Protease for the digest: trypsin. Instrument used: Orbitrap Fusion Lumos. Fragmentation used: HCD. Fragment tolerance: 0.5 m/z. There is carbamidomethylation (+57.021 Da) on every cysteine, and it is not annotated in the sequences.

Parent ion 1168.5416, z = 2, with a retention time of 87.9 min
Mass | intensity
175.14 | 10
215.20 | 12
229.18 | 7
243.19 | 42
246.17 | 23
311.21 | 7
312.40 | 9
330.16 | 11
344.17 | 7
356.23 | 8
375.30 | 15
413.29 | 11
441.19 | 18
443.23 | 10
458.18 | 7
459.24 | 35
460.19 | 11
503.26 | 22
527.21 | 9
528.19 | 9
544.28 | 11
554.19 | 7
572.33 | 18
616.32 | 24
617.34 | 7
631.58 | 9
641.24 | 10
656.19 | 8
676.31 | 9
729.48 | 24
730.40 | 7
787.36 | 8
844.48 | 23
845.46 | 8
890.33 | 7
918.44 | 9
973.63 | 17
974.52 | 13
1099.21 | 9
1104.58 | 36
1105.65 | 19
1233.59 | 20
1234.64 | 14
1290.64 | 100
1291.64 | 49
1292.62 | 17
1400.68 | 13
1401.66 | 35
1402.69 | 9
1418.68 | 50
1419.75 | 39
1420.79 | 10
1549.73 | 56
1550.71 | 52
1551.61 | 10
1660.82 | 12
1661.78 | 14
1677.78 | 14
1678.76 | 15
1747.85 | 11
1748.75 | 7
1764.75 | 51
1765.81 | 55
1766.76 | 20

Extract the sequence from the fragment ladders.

Precursor record: m/z 1168.5416 | charge 2+ | neutral mass 2335.069 Da.

y ions read from the C-terminal end; the starting point is water plus a proton (19.018):
y1 175.14: +156.12 = R
y2 246.17: +71.03 = A
y3 375.30: +129.13 = E
y4 503.26: +127.96 = K/Q
y5 616.32: +113.06 = L/I
y6 729.48: +113.16 = L/I
y7 844.48: +115.00 = D
y8 973.63: +129.15 = E
y9 1104.58: +130.95 = M
y10 1233.59: +129.01 = E
y11 1290.64: +57.05 = G
y12 1418.68: +128.04 = K/Q
y13 1549.73: +131.05 = M
y14 1677.78: +128.05 = K/Q
y15 1764.75: +86.97 = S
Subtract the last y ion from the whole peptide (MH+): 571.33 = a gap, left open

With a proton (1.007) as the starting point, the b ladder from the N-terminus reads:
b2 243.19: +242.18 = possibly E + L/I, or K/Q + N (order not shown)
b3 344.17: +100.98 = T
b4 459.24: +115.07 = D
b5 572.33: +113.09 = L/I
b7 787.36: +215.03 = possibly K/Q + S, or N + T (order not shown)
b8 918.44: +131.08 = M

Sequence with mass gaps: (242.18 Da)TDLS(K/Q)M(K/Q)GEMEDLL(K/Q)EAR. Mass does not tell L from I, so L stands for either.

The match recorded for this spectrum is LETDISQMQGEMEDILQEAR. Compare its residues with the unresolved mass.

242.18: LE, 242.127 by calculation
Peptide mass: 2335.067 Da (calculated).

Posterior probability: 99%
Annotated peaks:
y11: 1290.64
y13: 1549.73
y15 13C: 1765.81
y13 13C: 1550.71
y15: 1764.75
y12: 1418.68
y11 13C: 1291.64
b2: 243.19
y12 13C: 1419.75
y9: 1104.58
y12-NH3: 1401.66
b4: 459.24
y5: 616.32
y6: 729.48
y2: 246.17
y7: 844.48
y4: 503.26
y10: 1233.59
y9 13C: 1105.65
b5: 572.33
b4-H2O: 441.19
y8: 973.63
y3: 375.30
y14 13C: 1678.76
y14-NH3 13C: 1661.78
y10 13C: 1234.64
y14: 1677.78
y8 13C: 974.52
y12-H2O: 1400.68
y14-NH3: 1660.82
a2: 215.20
b4 13C: 460.19
a5: 544.28
y15-NH3: 1747.85
b6-H2O: 641.24
y1: 175.14
b8: 918.44
y12-NH3 13C: 1402.69
y7 13C: 845.46
b7: 787.36
y15-NH3 13C: 1748.75
b5-H2O: 554.19
y6 13C: 730.40
y2-NH3: 229.18
b3: 344.17
a8: 890.33